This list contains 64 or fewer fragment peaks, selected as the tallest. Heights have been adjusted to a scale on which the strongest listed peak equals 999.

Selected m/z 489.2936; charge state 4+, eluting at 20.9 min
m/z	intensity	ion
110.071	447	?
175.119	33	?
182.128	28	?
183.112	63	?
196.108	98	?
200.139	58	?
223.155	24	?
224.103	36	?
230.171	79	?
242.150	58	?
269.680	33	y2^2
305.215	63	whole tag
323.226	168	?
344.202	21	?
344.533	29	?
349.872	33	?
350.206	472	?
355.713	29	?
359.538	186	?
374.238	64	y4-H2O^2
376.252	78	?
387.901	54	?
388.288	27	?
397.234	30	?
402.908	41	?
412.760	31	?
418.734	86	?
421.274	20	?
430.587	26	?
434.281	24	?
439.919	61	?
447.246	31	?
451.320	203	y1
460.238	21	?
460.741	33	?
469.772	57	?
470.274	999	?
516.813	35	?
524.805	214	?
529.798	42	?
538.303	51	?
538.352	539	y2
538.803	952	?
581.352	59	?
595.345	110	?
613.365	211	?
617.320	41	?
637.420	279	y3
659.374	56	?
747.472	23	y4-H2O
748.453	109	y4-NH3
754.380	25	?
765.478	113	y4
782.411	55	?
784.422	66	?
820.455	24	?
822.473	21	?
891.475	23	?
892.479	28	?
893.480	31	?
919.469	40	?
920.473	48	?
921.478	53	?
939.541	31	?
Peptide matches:
* (+304.21)-DPEAFLVIQVSK(+304.21), weak
* (+304.21)-DPEAFLVQIVSK(+304.21), very weak
Two adjacent residues could be the other way round.
Observed mass: 1953.145 Da

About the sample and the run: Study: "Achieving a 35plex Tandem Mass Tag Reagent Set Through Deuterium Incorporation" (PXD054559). Organism(s): Homo sapiens. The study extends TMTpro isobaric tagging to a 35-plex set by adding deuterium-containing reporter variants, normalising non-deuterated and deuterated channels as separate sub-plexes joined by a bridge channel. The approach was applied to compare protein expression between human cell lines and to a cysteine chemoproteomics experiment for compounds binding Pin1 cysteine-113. The sample was digested using trypsin. Fragmented using HCD.